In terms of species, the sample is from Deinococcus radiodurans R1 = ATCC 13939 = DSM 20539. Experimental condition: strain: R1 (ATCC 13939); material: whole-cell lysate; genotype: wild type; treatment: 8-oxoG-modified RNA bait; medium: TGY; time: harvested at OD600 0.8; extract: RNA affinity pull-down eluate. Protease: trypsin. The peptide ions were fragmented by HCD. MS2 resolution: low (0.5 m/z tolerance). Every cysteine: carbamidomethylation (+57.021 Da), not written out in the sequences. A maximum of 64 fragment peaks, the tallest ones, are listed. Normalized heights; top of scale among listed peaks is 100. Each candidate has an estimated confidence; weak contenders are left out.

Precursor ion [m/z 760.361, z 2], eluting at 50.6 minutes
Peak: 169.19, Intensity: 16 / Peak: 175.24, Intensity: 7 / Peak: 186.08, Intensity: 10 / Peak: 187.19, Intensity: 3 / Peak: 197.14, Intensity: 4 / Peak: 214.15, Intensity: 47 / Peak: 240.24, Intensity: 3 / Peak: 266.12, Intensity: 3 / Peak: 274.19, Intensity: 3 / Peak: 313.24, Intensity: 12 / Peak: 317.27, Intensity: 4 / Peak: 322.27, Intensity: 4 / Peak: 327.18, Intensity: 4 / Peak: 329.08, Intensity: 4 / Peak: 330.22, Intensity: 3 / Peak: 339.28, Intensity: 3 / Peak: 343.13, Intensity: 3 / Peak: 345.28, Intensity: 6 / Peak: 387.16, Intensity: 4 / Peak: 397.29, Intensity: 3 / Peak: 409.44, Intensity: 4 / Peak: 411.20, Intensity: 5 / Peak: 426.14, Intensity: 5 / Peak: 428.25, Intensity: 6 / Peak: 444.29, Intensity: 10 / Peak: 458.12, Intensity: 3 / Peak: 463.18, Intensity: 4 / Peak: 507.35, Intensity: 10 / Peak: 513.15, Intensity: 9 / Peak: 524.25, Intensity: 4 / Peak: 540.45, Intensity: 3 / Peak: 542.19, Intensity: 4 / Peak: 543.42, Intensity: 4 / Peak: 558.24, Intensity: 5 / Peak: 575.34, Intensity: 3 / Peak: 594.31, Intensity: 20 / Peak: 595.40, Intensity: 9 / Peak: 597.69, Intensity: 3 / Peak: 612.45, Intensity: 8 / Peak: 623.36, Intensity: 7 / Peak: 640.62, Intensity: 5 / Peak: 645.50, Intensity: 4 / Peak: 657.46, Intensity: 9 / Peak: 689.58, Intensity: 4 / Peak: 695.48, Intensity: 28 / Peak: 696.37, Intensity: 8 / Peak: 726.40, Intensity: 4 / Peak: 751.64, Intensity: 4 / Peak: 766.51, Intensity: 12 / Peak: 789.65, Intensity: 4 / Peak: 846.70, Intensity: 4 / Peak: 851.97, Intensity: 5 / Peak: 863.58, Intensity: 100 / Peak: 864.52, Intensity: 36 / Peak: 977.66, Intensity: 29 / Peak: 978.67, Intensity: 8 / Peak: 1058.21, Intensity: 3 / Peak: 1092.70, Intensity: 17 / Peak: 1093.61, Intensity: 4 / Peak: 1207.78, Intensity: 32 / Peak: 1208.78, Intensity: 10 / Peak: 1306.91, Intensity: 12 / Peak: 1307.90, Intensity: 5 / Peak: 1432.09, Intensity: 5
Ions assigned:
  175.24 y1 +R
  322.27 y2 +F
  507.35 y4 +GQ
  594.31 y5 +S
  695.48 y6 +T
  766.51 y7 +A
  863.58 y8 +P
  977.66 y9 +N
  1092.70 y10 +D
  1207.78 y11 +D
  1306.91 y12 +V
  214.15 b2 +VN
  313.24 b3 +V
  428.25 b4 +D
  657.46 b6 +DN
  197.14 b2-NH3
  411.20 b4-NH3
  186.08 a2
  726.40 a7
  751.64 precursor-H2O^2
  595.40 y5 isotope
  696.37 y6 isotope
  864.52 y8 isotope
  978.67 y9 isotope
  1093.61 y10 isotope
  1208.78 y11 isotope
  1307.90 y12 isotope
Hits: {"VNVDDNPATSGQFR": "99%"}
Chemical formula: C63H98N20O24; Intensity explained: 72%; Backbone bonds with an ion: 11 of 13; Source protein: Thioredoxin (DR_0944, Q9RVS8); Taxon: Deinococcus radiodurans; Measured neutral mass: 1518.707 Da